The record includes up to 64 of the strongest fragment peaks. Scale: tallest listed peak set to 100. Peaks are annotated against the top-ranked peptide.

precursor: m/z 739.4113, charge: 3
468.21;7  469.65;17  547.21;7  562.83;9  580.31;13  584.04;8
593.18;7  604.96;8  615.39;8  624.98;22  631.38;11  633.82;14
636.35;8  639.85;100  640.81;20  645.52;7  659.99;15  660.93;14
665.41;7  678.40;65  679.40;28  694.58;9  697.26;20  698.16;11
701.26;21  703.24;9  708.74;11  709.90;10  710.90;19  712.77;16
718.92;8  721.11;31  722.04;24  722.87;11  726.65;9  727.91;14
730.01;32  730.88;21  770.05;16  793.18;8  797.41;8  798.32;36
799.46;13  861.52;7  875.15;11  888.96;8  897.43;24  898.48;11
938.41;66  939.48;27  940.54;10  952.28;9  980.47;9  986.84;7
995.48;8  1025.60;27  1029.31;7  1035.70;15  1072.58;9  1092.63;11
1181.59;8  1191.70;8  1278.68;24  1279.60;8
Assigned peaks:
mz,ion
697.26,y6
798.32,y7 +T
897.43,y8 +V
1025.60,y9 +Q
562.83,y10^2 +V
1181.59,y11 +G
1278.68,y12 +P
639.85,y12^2
721.11,y13^2 +Y
770.05,y14^2 +P
875.15,y16^2 +PI
468.21,b4
678.40,b6 +PI
938.41,b8 +PY
469.65,b8^2
1092.63,b10 +PG
1191.70,b11 +V
1035.70,b19^2 or b9
679.40,b6 13C
698.16,y6 13C
799.46,y7 13C
898.48,y8 13C
939.48,b8 13C
1279.60,y12 13C
Likeliest peptide: DRPVPIPYPGVQVTNISHVK (0.99)
PTMs: none; From protein: NAD-dependent epimerase/dehydratase domain-containing protein (KP509_26G018800, A0A8T2RKH5); Protein positions: 271-290; Precursor neutral mass: 2215.212 Da; Order not shown by the fragments: D1-V4, P5-I6, N15-K20

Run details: In terms of species, the sample is from Ceratopteris richardii. Enzymatic digestion was performed using trypsin. Note that the instrument was Orbitrap Fusion. Fragment m/z values are accurate only to about 0.5.